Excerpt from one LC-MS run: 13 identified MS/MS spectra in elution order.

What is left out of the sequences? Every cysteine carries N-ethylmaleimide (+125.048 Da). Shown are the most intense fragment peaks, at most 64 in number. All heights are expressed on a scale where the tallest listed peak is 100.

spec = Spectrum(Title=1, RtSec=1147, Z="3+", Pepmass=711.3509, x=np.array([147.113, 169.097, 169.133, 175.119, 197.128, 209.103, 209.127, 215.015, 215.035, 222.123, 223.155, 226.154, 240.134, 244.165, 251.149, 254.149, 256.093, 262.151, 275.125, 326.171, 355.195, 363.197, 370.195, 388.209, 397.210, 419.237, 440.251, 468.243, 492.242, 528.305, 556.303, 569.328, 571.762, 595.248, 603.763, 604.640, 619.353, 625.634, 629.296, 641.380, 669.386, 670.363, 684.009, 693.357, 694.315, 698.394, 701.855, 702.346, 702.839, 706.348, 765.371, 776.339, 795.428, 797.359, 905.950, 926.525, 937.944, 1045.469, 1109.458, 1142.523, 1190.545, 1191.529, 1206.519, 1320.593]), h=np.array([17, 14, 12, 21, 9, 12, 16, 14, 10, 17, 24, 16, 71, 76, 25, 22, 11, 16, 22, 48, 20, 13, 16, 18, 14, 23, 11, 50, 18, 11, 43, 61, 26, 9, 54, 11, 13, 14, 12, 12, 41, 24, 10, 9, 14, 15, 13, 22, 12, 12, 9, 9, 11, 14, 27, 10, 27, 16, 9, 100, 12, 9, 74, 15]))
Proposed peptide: EKPAIHHIPGFEM[+15.9949]HETSR
Match confidence: very strong, 99%
Chemical formula: C93H142N28O28S; Backbone bonds with an ion: 11 of 17; From protein: Dysferlin (Dysf, A0A0G2K7B6)
Fragment assignments:
- 1142.523: y10-CH4SO+
- 1206.519: y10+
- 240.134: b2-H2O+
- 603.763: y10++
- 669.386: internal PAIHHI
- 905.950: y16-CH4SO++
- 937.944: y16++
- 571.762: y10-CH4SO++
- 419.237: internal PAIH
- 175.119: y1+
- 355.195: b3+
- 492.242: y4+
- 388.209: internal IHH
- 262.151: y2+
- 1045.469: y9-CH4SO+
- 797.359: y13++
- 625.634: y16+++
- 169.097: b3-H2O++
- 363.197: y3+
- 629.296: y5+
- 795.428: b7-H2O+
- 926.525: b8+
- 1109.458: y9+
- 595.248: y10-NH3++
- 776.339: y6+

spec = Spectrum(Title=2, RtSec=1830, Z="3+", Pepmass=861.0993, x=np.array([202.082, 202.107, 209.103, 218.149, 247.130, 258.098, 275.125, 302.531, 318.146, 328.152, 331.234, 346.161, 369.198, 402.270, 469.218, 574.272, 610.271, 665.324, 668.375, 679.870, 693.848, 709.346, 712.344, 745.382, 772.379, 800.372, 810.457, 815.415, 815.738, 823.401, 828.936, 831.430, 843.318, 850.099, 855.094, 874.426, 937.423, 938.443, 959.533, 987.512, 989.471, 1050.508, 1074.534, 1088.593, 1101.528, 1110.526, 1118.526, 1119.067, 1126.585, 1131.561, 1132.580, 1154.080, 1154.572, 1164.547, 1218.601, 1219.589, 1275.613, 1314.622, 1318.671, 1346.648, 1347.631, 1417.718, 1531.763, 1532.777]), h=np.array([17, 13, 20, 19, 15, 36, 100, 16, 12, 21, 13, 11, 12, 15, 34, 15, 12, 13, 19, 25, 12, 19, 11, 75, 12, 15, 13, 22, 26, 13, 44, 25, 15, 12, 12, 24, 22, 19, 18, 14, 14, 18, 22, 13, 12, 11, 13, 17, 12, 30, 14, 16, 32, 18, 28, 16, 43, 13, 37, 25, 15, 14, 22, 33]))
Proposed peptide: HHATYVNNLNVTEEKYHEALAK
Match confidence: very strong, 99%
Chemical formula: C114H173N33O36; Backbone bonds with an ion: 17 of 21; From protein: Superoxide dismutase [Mn], mitochondrial (Sod2, P07895)
Fragment assignments:
- 275.125: b2+
- 1318.671: y11+
- 469.218: b8++
- 1532.777: y13+ 13C
- 1154.572: y20++ 13C
- 831.430: y7+
- 1346.648: b12-H2O+
- 1531.763: y13+
- 937.423: b8+
- 815.415: y21+++
- 328.152: b3-H2O+
- 209.103: internal HA
- 668.375: y6+
- 218.149: y2+
- 709.346: b6+
- 1050.508: b9+
- 1164.547: b10+
- 959.533: y8+
- 1154.080: y20++
- 574.272: b10-NH3++
- 1347.631: b12-NH3+
- 402.270: y4+
- 247.130: a2+
- 1417.718: y12+
- 331.234: y3+
- 823.401: b7+
- 1088.593: y9+
- 610.271: b5+
- 855.094: precursor-H2O+++
- 346.161: b3+

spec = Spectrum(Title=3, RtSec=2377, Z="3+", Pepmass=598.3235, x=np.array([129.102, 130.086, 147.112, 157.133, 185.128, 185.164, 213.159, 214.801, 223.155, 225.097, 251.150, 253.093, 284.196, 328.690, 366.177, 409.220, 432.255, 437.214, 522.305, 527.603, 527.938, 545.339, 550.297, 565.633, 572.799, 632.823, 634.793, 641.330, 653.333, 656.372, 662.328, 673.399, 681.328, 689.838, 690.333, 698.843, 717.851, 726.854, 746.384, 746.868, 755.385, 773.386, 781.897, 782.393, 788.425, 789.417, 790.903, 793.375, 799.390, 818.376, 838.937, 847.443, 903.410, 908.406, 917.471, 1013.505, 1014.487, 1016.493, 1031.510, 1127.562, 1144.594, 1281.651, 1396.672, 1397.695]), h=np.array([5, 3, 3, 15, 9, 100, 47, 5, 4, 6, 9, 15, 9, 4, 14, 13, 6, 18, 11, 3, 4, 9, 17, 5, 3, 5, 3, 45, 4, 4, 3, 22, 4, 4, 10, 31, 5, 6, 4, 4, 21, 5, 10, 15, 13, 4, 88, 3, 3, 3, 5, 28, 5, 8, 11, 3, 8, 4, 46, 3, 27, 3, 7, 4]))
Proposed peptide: VLAIDHLNEDQLREK
Match confidence: very strong, 99%
Chemical formula: C77H129N23O26; Backbone bonds with an ion: 13 of 14; From protein: Troponin T, cardiac muscle (Tnnt2, P50753)
Fragment assignments:
- 185.164: a2+
- 790.903: y13++
- 213.159: b2+
- 1031.510: y8+
- 641.330: y10++
- 698.843: y11++
- 847.443: y14++
- 1144.594: y9+
- 673.399: y5+
- 755.385: y12++
- 437.214: internal AIDH
- 782.393: y13-NH3++
- 157.133: internal LA-CO
- 253.093: internal DH
- 366.177: internal IDH
- 788.425: y6+
- 917.471: y7+
- 781.897: y13-H2O++
- 690.333: y11-NH3++
- 185.128: internal LA
- 251.150: internal HL
- 284.196: b3+
- 545.339: y4+
- 1014.487: y8-NH3+
- 1396.672: y11+
- 432.255: y3+
- 225.097: internal DH-CO
- 129.102: y1-H2O+
- 838.937: y14-NH3++
- 632.823: y10-NH3++
- 689.838: y11-H2O++
- 527.938: y13+++ 13C
- 328.690: y5-NH3++
- 746.384: y12-H2O++
- 656.372: y5-NH3+
- 223.155: internal HL-CO
- 746.868: y12-NH3++
- 1127.562: y9-NH3+
- 1281.651: y10+
- 1013.505: y8-H2O+
- 527.603: y13+++
- 572.799: y9++
- 147.112: y1+
- 130.086: y1-NH3+

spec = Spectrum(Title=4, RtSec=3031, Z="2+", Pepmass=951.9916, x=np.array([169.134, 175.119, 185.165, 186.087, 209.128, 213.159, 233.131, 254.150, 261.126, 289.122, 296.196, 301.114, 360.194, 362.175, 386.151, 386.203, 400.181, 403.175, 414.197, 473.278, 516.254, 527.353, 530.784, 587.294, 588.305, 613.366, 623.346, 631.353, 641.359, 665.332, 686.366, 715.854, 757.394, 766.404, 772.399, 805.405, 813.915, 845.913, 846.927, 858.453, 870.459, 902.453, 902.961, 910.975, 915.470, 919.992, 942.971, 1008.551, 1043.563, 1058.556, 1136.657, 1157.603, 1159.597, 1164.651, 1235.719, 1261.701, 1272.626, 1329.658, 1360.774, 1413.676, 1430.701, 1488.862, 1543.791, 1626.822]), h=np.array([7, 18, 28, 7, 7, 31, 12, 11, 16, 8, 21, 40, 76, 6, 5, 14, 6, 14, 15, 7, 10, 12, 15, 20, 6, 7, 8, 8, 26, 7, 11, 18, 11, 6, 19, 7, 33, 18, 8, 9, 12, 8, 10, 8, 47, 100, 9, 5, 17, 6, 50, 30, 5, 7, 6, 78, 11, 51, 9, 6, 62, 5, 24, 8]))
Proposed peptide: VIM[+15.9949]ITGDNKGTAVAICR
Match confidence: very strong, 99%
Chemical formula: C80H139N23O26S2; Backbone bonds with an ion: 16 of 16
Fragment assignments:
- 919.992: precursor-CH4SO++
- 360.194: b3+
- 1430.701: y13+
- 1329.658: y12+
- 915.470: y8+
- 813.915: y15-CH4SO++
- 213.159: b2+
- 1157.603: y10+
- 185.165: a2+
- 1543.791: y14+
- 296.196: b3-CH4SO+
- 587.294: y4+
- 772.399: y14++
- 715.854: y13++
- 845.913: y15++
- 175.119: y1+
- 1043.563: y9+
- 261.126: internal IM[+15.9949]
- 403.175: y2+
- 870.459: y16-CH4SO++
- 233.131: internal IM[+15.9949]-CO
- 1272.626: y11+
- 757.394: y6+
- 686.366: y5+
- 516.254: y3+
- 902.961: y16++ 13C
- 942.971: precursor-H2O++
- 858.453: y7+
- 631.353: b6+
- 1626.822: y15-CH4SO+
- 902.453: y16++
- 665.332: y12++
- 473.278: b4+
- 362.175: internal M[+15.9949]IT
- 1413.676: y13-NH3+
- 386.151: y2-NH3+

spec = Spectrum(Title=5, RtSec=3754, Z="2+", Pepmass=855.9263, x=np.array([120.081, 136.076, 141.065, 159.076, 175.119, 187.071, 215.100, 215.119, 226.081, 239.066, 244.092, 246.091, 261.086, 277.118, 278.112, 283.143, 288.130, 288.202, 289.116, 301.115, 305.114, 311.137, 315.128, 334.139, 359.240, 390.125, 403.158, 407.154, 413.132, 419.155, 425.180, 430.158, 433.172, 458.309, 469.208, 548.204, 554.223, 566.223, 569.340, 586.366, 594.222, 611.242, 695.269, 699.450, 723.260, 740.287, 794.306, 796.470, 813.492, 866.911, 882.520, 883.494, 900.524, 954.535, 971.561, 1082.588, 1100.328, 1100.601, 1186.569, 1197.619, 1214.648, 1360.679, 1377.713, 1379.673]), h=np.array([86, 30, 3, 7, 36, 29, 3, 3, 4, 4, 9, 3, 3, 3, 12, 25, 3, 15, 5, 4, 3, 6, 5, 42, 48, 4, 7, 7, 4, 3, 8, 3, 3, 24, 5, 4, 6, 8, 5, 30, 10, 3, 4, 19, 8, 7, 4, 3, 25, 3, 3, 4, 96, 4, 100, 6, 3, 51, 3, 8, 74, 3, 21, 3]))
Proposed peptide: GEFYNEASNLQVAIR
Match confidence: very strong, 99%
Chemical formula: C75H115N21O25; Backbone bonds with an ion: 13 of 14; From protein: NADH dehydrogenase [ubiquinone] flavoprotein 1, mitochondrial (Ndufv1, A0A8I6ALF5)
Fragment assignments:
- 971.561: y9+
- 900.524: y8+
- 120.081: immonium F
- 1214.648: y11+
- 1100.601: y10+
- 359.240: y3+
- 334.139: b3+
- 175.119: y1+
- 586.366: y5+
- 136.076: immonium Y
- 187.071: b2+
- 283.143: internal FY-CO
- 813.492: y7+
- 458.309: y4+
- 1377.713: y12+
- 699.450: y6+
- 288.202: y2+
- 278.112: internal YN
- 594.222: b5-NH3+
- 244.092: internal NE
- 1197.619: y11-NH3+
- 723.260: b6-NH3+
- 425.180: internal FYN
- 159.076: a2+
- 407.154: internal YNE
- 740.287: b6+
- 1082.588: y10-H2O+
- 311.137: internal FY
- 554.223: internal EFYN
- 569.340: y5-NH3+
- 315.128: internal NEA
- 954.535: y9-NH3+
- 226.081: internal NE-H2O
- 883.494: y8-NH3+
- 796.470: y7-NH3+
- 611.242: b5+
- 1360.679: y12-NH3+
- 277.118: internal EF
- 882.520: y8-H2O+

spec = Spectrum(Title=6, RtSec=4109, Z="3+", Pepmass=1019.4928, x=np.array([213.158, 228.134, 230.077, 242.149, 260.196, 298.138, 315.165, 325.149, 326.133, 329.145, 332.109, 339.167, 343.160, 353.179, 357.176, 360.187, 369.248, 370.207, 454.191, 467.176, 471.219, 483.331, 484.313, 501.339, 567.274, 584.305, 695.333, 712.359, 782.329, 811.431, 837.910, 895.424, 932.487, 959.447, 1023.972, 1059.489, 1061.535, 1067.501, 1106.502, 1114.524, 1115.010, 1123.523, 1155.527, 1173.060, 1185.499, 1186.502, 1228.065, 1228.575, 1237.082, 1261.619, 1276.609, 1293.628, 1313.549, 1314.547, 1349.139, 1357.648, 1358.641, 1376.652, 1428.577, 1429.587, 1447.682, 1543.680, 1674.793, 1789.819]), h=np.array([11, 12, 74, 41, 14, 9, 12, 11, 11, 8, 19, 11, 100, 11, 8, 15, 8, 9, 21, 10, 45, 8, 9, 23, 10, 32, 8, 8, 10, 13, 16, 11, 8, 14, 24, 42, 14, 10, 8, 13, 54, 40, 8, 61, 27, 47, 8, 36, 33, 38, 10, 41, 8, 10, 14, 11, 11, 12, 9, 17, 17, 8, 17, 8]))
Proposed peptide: NDLQLQVQSEADSLADAEERCDQLIK
Match confidence: strong, 90%
Chemical formula: C126H206N36O50S; Backbone bonds with an ion: 9 of 25; From protein: Uncharacterized protein (Myh1, F1LRV9)
Fragment assignments:
- 343.160: b3+
- 230.077: b2+
- 1173.060: y20++
- 1115.010: y19-NH3++
- 471.219: b4+
- 1059.489: y18++
- 242.149: internal LQ
- 1293.628: y22++
- 1123.523: y19++
- 1228.575: y21-NH3++
- 1237.082: y21++
- 584.305: b5+
- 501.339: y4+
- 454.191: b4-NH3+
- 1349.139: y23-NH3++
- 260.196: y2+
- 1114.524: y19-H2O++
- 811.431: b7+
- 315.165: a3+
- 228.134: internal QV
- 326.133: b3-NH3+
- 1357.648: y23++
- 325.149: b3-H2O+
- 567.274: b5-NH3+
- 370.207: internal QLQ
- 484.313: y4-NH3+
- 695.333: b6-NH3+
- 712.359: b6+
- 357.176: internal DLQ
- 1228.065: y21-H2O++
- 483.331: y4-H2O+

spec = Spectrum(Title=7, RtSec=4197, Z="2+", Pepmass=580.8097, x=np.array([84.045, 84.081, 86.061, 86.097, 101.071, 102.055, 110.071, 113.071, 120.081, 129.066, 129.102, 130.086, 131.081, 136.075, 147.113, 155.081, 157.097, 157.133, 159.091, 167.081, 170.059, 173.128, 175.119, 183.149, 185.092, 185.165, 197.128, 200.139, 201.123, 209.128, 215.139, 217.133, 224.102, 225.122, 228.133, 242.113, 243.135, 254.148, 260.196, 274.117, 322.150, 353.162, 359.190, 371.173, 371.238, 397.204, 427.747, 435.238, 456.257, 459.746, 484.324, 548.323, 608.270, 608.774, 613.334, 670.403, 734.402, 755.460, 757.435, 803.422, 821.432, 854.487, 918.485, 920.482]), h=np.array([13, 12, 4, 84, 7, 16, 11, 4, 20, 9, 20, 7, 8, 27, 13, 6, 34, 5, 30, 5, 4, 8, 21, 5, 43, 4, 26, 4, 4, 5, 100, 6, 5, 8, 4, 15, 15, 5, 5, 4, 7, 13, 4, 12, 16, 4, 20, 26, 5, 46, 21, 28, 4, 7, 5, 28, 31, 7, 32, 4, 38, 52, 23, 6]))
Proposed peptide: ELPSWILM[+15.9949]R
Match confidence: very strong, 99%
Chemical formula: C53H85N13O14S; Backbone bonds with an ion: 7 of 8
Fragment assignments:
- 215.139: a2+
- 86.097: immonium L/I
- 854.487: y7-CH4SO+
- 459.746: y7++
- 185.092: internal PS
- 821.432: y6+
- 157.097: internal PS-CO
- 757.435: y6-CH4SO+
- 734.402: y5+
- 159.091: immonium W
- 548.323: y4+
- 670.403: y5-CH4SO+
- 435.238: y3+
- 918.485: y7+
- 175.119: y1+
- 484.324: y4-CH4SO+
- 427.747: y7-CH4SO++
- 102.055: a1+
- 371.238: y3-CH4SO+
- 243.135: b2+
- 353.162: internal PSW-H2O
- 84.045: immonium E-H2O
- 371.173: internal PSW
- 225.122: b2-H2O+
- 322.150: y2+
- 167.081: internal PS-H2O
- 274.117: internal SW
- 359.190: y5-NH3++
- 803.422: y6-H2O+

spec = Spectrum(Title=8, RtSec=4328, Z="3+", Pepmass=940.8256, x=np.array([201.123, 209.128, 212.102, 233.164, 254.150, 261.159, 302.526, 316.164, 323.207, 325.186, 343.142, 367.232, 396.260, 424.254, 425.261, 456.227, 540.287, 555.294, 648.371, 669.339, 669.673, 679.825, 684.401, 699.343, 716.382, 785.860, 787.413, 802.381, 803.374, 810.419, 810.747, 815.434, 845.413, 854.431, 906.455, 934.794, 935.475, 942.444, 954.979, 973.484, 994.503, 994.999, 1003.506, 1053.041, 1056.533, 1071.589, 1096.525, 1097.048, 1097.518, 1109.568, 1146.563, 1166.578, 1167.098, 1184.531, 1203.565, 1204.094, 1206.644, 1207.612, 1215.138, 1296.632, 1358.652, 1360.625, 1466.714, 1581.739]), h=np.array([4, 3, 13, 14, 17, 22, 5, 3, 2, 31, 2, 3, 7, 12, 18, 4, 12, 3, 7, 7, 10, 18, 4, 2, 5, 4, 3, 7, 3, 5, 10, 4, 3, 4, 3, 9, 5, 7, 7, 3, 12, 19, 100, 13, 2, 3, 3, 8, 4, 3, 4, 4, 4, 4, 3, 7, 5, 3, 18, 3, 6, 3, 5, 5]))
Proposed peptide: LFMPNLVPPKIPDGERVDFDDIHR
Match confidence: very strong, 99%
Chemical formula: C128H198N34O36S; Backbone bonds with an ion: 12 of 23; From protein: Troponin T, cardiac muscle (Tnnt2, P50753)
Fragment assignments:
- 1003.506: y17++
- 325.186: internal PNL
- 261.159: b2+
- 994.999: y17-NH3++
- 1215.138: y21++
- 679.825: y11++
- 425.261: y3+
- 233.164: a2+
- 1053.041: y18++
- 212.102: internal PN
- 994.503: y17-H2O++
- 540.287: y4+
- 424.254: internal PNLV
- 810.747: y21+++ 13C
- 802.381: y6+
- 648.371: internal PPKIPD
- 954.979: y16++
- 1358.652: y11+
- 810.419: y21+++
- 716.382: b6+
- 785.860: y13++
- 456.227: internal MPNL
- 1109.568: y19++
- 906.455: y15++
- 343.142: internal MPN
- 323.207: internal PPK
- 699.343: b6-NH3+

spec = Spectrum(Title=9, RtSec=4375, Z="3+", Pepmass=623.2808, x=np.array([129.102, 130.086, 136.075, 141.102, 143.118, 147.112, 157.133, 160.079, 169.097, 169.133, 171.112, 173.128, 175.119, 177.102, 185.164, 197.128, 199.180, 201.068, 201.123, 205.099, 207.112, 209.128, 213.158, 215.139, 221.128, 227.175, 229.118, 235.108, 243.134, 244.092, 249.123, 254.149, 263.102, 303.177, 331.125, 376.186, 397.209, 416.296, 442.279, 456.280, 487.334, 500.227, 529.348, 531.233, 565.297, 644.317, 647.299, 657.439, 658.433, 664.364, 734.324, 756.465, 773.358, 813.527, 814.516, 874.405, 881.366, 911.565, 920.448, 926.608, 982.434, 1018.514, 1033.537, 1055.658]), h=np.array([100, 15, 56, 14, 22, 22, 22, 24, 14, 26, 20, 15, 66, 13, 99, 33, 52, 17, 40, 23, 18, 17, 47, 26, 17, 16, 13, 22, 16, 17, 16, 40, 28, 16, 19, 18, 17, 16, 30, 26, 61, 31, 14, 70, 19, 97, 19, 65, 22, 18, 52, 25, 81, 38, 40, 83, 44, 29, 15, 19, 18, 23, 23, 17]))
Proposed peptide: MTNGFSGADLTEICQR
Match confidence: strong, 90%
Chemical formula: C77H122N22O28S2; Backbone bonds with an ion: 6 of 15; From protein: Transitional endoplasmic reticulum ATPase (Vcp, P46462)
Fragment assignments:
- 644.317: y4+
- 874.405: y6+
- 773.358: y5+
- 531.233: y3+
- 175.119: y1+
- 205.099: a2+
- 331.125: internal SGAD
- 244.092: internal GAD
- 303.177: y2+

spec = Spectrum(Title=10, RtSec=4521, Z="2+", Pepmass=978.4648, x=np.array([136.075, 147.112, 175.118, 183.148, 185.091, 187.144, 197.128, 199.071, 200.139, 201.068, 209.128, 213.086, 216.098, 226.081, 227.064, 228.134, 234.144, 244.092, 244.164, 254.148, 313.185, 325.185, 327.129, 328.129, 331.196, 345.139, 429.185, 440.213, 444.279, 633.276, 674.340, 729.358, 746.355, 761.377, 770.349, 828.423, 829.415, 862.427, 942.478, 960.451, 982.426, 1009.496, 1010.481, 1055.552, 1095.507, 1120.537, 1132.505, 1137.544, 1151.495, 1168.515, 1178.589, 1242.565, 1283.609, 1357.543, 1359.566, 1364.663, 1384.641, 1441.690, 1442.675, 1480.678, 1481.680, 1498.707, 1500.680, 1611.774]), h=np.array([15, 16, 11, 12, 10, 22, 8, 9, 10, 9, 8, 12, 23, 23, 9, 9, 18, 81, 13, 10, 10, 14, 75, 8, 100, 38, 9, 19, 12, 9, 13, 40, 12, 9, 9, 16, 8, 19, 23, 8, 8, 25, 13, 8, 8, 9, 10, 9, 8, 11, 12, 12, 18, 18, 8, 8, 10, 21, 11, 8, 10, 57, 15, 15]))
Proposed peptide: NETLGGTCLNVGCIPSK
Match confidence: very strong, 99%
Chemical formula: C82H134N22O29S2; Backbone bonds with an ion: 14 of 16; From protein: Dihydrolipoyl dehydrogenase, mitochondrial (Dld, Q6P6R2)
Fragment assignments:
- 331.196: y3+
- 244.092: b2+
- 327.129: b3-H2O+
- 1498.707: y13+
- 729.358: y6+
- 345.139: b3+
- 216.098: a2+
- 226.081: b2-H2O+
- 942.478: y8+
- 1441.690: y12+
- 440.213: b4-H2O+
- 234.144: y2+
- 1283.609: y10+
- 147.112: y1+
- 828.423: y7+
- 1611.774: y14+
- 444.279: y4+
- 313.185: y3-H2O+
- 185.091: internal PS
- 1481.680: y13-NH3+
- 1384.641: y11+
- 200.139: internal LN-CO
- 227.064: b2-NH3+
- 228.134: internal LN
- 1480.678: y13-H2O+
- 1055.552: y9+

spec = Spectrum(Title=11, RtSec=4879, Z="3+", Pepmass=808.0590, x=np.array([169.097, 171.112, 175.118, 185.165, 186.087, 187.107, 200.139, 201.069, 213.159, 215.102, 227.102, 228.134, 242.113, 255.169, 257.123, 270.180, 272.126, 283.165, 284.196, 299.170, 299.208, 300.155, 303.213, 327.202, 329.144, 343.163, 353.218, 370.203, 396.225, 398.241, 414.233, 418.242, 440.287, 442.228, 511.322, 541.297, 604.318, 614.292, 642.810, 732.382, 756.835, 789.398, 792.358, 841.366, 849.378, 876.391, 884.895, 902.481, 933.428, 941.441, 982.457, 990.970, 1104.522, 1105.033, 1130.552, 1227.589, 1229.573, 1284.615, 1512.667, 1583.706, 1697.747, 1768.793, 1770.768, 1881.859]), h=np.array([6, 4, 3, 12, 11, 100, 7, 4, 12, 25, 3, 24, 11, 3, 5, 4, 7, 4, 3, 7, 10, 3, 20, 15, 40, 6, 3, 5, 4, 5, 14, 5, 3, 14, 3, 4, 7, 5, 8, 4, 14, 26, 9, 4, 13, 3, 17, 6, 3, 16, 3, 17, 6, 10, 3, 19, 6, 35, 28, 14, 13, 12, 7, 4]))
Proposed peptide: DVGGIVLANACGPCIGQWDRK
Match confidence: very strong, 99%
Chemical formula: C105H164N30O32S2; Backbone bonds with an ion: 17 of 20; From protein: Aconitate hydratase, mitochondrial (Aco2, Q9ER34)
Fragment assignments:
- 187.107: a2+
- 329.144: b4+
- 1284.615: y10+
- 1512.667: y11+
- 789.398: y6+
- 215.102: b2+
- 228.134: internal GGI
- 303.213: y2+
- 1227.589: y9+
- 884.895: y14++
- 990.970: y16++
- 941.441: y15++
- 327.202: internal VGGI
- 1583.706: y12+
- 414.233: a5+
- 442.228: b5+
- 756.835: y11++
- 1697.747: y13+
- 849.378: y13++
- 1768.793: y14+
- 213.159: internal IV
- 185.165: internal IV-CO
- 186.087: internal AN
- 792.358: y12++
- 642.810: y10++
- 299.170: internal LAN
- 604.318: y4+
- 272.126: b3+
- 902.481: y7+
- 257.123: internal ANA
- 418.242: y3+
- 398.241: internal VLAN
- 171.112: internal GI
- 1881.859: y15+
- 270.180: internal GIV
- 732.382: y5+
- 541.297: b6+
- 876.391: y14-NH3++
- 284.196: internal VLA
- 982.457: y16-NH3++

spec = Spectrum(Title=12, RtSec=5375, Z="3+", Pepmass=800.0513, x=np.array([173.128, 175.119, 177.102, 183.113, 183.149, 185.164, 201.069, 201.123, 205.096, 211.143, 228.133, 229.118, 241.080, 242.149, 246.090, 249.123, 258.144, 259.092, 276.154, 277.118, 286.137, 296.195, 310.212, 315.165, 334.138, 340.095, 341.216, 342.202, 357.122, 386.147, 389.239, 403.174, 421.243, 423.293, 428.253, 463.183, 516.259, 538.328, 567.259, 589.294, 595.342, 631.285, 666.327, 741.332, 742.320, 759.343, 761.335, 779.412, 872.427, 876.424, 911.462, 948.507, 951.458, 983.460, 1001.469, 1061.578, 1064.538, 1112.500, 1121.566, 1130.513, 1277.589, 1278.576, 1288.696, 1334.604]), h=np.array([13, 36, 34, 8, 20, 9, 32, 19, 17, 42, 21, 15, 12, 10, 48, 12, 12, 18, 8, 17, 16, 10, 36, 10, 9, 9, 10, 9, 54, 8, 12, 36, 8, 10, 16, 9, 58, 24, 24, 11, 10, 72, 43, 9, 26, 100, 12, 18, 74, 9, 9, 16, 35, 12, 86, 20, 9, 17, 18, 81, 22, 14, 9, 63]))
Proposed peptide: CQPLVLDGLGFEELQDLCR
Match confidence: very strong, 99%
Chemical formula: C105H164N26O34S2; Backbone bonds with an ion: 15 of 18; From protein: Troponin I, cardiac muscle (Tnni3, P23693)
Fragment assignments:
- 759.343: y5+
- 1001.469: y7+
- 1130.513: y8+
- 872.427: y6+
- 631.285: y4+
- 1334.604: y10+
- 516.259: y3+
- 357.122: b2+
- 666.327: b5+
- 211.143: internal PL
- 403.174: y2+
- 175.119: y1+
- 310.212: internal PLV
- 951.458: b8+
- 177.102: internal GF-CO
- 201.069: a1+
- 742.320: y5-NH3+
- 567.259: b4+
- 1277.589: y9+
- 228.133: internal GLG
- 183.149: internal PL-CO
- 201.123: internal LD-CO
- 1121.566: b10+
- 779.412: b6+
- 259.092: internal EE
- 205.096: internal GF
- 277.118: internal FE
- 1112.500: y8-H2O+
- 286.137: internal LDG
- 229.118: internal LD
- 983.460: y7-H2O+
- 249.123: internal FE-CO
- 241.080: internal EE-H2O
- 242.149: internal LQ
- 423.293: internal PLVL
- 595.342: internal PLVLDG
- 741.332: y5-H2O+
- 876.424: b7-H2O+
- 334.138: internal GFE
- 340.095: b2-NH3+
- 1064.538: b9+
- 463.183: internal GFEE
- 386.147: y2-NH3+

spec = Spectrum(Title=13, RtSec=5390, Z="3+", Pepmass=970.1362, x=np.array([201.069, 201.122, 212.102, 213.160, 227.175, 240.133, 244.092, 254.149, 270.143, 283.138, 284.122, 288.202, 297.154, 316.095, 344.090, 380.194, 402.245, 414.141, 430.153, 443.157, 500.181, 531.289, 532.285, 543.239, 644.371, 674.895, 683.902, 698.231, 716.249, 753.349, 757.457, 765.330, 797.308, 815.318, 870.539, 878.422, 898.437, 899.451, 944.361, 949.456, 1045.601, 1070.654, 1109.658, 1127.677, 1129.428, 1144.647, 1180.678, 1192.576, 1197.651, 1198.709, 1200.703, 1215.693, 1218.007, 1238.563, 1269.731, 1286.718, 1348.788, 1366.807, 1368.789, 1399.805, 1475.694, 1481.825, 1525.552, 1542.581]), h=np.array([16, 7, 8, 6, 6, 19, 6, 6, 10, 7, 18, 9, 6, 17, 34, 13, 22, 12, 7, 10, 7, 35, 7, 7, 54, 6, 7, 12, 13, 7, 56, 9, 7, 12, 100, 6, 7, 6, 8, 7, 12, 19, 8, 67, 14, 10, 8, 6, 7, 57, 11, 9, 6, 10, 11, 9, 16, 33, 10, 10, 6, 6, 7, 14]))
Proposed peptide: DCVGSEVENACANPAAGTVILLENLR
Match confidence: very strong, 99%
Chemical formula: C122H198N34O44S2; Backbone bonds with an ion: 18 of 25; From protein: Phosphoglycerate kinase 1 (Pgk1, P16617)
Fragment assignments:
- 870.539: y7+
- 1127.677: y10+
- 1198.709: y11+
- 757.457: y6+
- 644.371: y5+
- 531.289: y4+
- 344.090: b2+
- 1366.807: y13+
- 402.245: y3+
- 1070.654: y9+
- 240.133: internal PAA
- 316.095: a2+
- 1348.788: y13-H2O+
- 1129.428: b10+
- 1542.581: b13+
- 716.249: b6+
- 815.318: b7+
- 414.141: internal NAC
- 1269.731: y12+
- 443.157: b3+
- 288.202: y2+
- 944.361: b8+
- 1109.658: y10-H2O+
- 212.102: internal NP
- 797.308: b7-H2O+
- 283.138: internal ANP
- 500.181: b4+
- 201.122: internal TV
- 683.902: y13++
- 1525.552: b13-NH3+
- 244.092: internal EN
- 674.895: y13-H2O++
- 297.154: internal PAAG
- 227.175: internal IL
- 213.160: internal VI

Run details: The sample under study is from Rattus norvegicus. Mitochondria isolated from perfused hearts; proteins briefly run into SDS-PAGE, single band excised, trypsin digested; label-free LC-MS/MS on Q Exactive HF. Sample conditions: material: cardiac mitochondria; treatment: ex vivo ischemia-reperfusion; medium: hyperglycemic Krebs-Henseleit buffer. Proteins were proteolysed with trypsin. The mass spectrometer was Q Exactive HF.